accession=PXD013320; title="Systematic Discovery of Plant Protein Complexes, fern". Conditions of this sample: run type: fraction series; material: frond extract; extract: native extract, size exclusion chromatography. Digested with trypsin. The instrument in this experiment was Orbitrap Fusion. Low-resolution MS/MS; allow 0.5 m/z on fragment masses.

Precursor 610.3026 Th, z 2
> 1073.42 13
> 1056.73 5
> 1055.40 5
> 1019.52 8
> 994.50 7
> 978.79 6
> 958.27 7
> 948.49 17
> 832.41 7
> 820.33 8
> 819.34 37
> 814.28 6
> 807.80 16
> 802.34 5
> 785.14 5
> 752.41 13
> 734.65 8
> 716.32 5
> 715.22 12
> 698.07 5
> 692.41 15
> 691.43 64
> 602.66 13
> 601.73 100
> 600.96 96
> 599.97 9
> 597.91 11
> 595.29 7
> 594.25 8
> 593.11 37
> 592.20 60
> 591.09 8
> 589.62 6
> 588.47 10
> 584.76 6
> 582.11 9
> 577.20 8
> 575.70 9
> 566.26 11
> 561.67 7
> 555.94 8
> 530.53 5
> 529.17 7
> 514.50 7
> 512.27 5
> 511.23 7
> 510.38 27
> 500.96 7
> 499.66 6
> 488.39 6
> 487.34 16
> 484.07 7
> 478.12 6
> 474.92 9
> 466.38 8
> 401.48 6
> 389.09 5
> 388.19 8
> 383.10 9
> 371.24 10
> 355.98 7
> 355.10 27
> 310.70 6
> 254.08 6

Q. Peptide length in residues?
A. Its length is 11 residues.

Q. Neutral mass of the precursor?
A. Neutral mass = 2 × (m/z − 1.00728) = 1218.591 Da.

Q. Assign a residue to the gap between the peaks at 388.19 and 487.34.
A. Observed 99.15, residue mass 99.07, matched to valine (V).

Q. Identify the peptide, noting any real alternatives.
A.
  EAAEQGM(ox)VQLK - 0.99

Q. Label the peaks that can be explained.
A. [(254.08, "b3-H2O"), (371.24, "y3-NH3"), (383.10, "b4-H2O"), (388.19, "y3"), (474.92, "y8^2"), (487.34, "y4"), (488.39, "y4+i"), (510.38, "y9^2"), (529.17, "b5"), (601.73, "parent-H2O^2"), (691.43, "y6"), (692.41, "y6+i"), (715.22, "b7-H2O"), (802.34, "y7-NH3"), (814.28, "b8-H2O"), (819.34, "y7"), (820.33, "y7+i"), (832.41, "b8"), (948.49, "y8"), (1019.52, "y9"), (1055.40, "b10-H2O"), (1073.42, "b10")]

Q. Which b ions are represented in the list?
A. b5, b8 and b10.